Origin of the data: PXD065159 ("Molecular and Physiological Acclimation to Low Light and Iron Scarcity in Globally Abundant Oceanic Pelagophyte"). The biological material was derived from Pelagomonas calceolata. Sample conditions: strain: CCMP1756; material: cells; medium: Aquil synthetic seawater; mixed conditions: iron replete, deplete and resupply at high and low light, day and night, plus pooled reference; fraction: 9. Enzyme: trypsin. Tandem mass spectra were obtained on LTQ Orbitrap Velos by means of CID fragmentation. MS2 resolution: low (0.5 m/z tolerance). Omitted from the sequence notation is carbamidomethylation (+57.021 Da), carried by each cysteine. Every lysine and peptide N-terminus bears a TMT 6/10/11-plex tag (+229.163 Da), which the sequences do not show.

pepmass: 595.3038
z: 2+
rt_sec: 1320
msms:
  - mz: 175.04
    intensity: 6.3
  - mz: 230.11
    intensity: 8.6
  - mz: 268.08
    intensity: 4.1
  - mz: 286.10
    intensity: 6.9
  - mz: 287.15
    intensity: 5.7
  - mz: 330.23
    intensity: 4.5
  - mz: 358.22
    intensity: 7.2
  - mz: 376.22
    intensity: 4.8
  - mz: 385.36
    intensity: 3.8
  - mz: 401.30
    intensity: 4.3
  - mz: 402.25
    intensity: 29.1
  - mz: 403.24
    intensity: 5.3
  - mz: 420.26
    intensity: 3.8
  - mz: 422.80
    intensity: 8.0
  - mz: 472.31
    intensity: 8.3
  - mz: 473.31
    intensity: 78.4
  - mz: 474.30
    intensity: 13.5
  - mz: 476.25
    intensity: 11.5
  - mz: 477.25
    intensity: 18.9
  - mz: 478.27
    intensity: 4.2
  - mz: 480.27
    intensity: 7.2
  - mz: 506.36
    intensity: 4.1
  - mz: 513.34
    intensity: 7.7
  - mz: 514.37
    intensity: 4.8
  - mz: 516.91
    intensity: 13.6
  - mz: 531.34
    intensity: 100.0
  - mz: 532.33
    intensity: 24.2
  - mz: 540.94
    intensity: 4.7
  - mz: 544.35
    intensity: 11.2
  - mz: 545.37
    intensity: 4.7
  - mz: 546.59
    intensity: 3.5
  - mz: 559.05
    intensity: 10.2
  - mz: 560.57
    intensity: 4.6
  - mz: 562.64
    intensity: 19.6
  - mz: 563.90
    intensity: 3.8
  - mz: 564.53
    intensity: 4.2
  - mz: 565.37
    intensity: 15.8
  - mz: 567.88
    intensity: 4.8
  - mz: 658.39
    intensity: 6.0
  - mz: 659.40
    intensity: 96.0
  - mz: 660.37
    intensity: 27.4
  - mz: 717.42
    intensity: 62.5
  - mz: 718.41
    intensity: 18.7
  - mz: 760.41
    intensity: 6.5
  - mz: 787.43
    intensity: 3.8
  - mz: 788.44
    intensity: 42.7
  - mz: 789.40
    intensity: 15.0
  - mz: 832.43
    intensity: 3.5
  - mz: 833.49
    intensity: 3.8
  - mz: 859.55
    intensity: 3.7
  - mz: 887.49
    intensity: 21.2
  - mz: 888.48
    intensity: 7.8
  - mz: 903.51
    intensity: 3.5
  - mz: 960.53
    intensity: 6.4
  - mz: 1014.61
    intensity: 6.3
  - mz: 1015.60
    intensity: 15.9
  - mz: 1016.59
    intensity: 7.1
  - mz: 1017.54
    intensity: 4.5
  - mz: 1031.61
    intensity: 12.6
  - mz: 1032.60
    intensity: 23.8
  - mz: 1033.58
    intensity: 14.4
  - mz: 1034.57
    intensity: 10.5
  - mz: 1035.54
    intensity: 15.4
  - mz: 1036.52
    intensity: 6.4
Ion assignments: y1 +R = 175.04, y3 +VQ = 402.25, y4 +E = 531.34, y6 +AD = 717.42, y7 +D = 832.43, y8 +A = 903.51, b2 +GA = 358.22, b3 +D = 473.31, b4 +A = 544.35, b5 +D = 659.40, b6 +E = 788.44, b7 +V = 887.49, b8 +Q = 1015.60, y2-NH3 = 286.10, y3-NH3 = 385.36, y4-H2O = 513.34, a2 = 330.23, a6 = 760.41, y3 M+1 = 403.24, b3 M+1 = 474.30, y4 M+1 = 532.33, b4 M+1 = 545.37, b5 M+1 = 660.37, y6 M+1 = 718.41, b6 M+1 = 789.40, b7 M+1 = 888.48, b8 M+1 = 1016.59
ID: GADADEVQR 0.99
Explained intensity: 68% | Cleavages seen: 8 of 8 | From protein: glutamate--tRNA ligase (PECAL_4P09090, A0A8J2SSU1) | Measured neutral mass: 1188.593 Da